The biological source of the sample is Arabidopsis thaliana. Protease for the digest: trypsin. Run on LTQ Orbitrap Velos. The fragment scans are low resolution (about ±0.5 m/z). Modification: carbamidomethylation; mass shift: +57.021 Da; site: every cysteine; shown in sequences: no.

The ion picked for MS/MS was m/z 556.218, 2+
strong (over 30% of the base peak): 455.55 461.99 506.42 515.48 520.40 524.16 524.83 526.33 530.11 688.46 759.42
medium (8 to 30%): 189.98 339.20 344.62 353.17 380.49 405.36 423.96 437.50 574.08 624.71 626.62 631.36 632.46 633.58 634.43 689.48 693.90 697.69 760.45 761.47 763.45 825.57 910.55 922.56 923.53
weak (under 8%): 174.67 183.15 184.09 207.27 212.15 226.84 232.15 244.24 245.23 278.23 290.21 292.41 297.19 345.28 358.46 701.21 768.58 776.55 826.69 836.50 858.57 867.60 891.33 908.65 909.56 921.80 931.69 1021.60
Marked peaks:
461.99  y8(2+)
688.46  y6
759.42  y7
353.17  b2
689.48  y6 isotope
631.36  y5
760.45  y7 isotope
189.98  b1
380.49  y7(2+)
574.08  y4
922.56  y8
344.62  y6(2+)
Ranking:
- (ac)-M(ox)YAGGDM(ox)HR - 0.98
Modified residues: acetylation on the N-terminus, oxidation on M1 and oxidation on M7 | Bond coverage: 5 of 8 | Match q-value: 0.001 | Order taken from the database: D6-R9